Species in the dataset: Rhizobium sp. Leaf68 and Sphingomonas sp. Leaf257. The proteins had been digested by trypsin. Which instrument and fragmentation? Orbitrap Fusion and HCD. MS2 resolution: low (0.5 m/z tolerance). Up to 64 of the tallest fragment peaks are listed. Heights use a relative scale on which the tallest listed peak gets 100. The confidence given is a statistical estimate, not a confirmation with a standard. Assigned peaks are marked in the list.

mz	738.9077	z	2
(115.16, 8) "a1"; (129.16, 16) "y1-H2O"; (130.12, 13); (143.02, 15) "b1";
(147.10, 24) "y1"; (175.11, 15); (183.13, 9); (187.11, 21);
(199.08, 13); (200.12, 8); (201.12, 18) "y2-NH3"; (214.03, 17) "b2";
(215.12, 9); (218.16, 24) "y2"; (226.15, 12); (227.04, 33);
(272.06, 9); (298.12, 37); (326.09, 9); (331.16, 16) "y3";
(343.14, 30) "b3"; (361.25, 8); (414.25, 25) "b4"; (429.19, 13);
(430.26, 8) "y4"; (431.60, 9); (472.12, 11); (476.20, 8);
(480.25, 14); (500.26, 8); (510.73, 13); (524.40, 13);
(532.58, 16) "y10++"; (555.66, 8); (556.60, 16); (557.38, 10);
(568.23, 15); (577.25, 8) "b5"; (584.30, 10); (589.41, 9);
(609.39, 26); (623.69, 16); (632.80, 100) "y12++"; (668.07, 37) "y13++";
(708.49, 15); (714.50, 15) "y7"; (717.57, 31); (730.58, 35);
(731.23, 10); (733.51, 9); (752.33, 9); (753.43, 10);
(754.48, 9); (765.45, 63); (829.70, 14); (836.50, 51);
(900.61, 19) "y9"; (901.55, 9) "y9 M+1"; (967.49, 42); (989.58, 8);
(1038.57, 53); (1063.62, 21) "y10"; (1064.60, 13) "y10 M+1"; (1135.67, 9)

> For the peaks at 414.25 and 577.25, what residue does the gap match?
For a gap of 163.00, the match is tyrosine (Y), with residue mass 163.06.

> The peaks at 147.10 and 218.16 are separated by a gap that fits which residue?
The match is alanine (A): gap 71.06, residue mass 71.04.

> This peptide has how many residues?
14 residues.

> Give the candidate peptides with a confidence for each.
  (+43.01)-VAEAYADKGVVLAK 0.85

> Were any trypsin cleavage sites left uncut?
missed=1; after K8.